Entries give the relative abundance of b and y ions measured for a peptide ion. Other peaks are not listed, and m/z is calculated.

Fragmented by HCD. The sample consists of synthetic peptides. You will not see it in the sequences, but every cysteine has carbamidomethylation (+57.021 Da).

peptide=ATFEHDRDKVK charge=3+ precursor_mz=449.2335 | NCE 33
147.113 999 y1
173.092 420 b2
246.181 300 y2
374.276 130 y3
449.249 629 y7²⁺
513.770 470 y8²⁺
587.304 879 y9²⁺
637.828 350 y10²⁺
645.404 140 y5
760.431 200 y6
897.490 290 y7
1026.533 90 y8

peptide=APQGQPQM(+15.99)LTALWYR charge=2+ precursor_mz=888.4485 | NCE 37
169.097 714 b2
175.119 642 y1
297.156 428 b3
338.182 500 y2
354.177 785 b4
482.236 642 b5
524.262 642 y3
637.346 428 y4
647.834 214 y10²⁺
708.383 642 y5
809.430 928 y6
922.515 856 y7
1069.550 285 y8
1197.609 143 y9
1294.661 999 y10
1479.741 143 y12

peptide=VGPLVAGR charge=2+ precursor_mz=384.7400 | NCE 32
157.097 60 b2
175.119 100 y1
232.140 70 y2
254.150 50 b3
303.178 430 y3
306.695 310 y6²⁺
335.206 20 y7²⁺
367.234 30 b4
402.246 999 y4
515.330 619 y5
612.383 200 y6
669.404 390 y7

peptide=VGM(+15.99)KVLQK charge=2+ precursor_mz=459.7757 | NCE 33
147.113 999 y1
157.097 190 b2
244.166 150 y4²⁺
275.171 150 y2
304.133 90 b3
308.213 30 y5²⁺
381.731 170 y6²⁺
386.723 50 b7²⁺
388.255 220 y3
410.241 509 y7²⁺
432.228 190 b4
487.324 250 y4
531.296 150 b5
615.419 270 y5
644.380 90 b6
762.454 90 y6
819.476 300 y7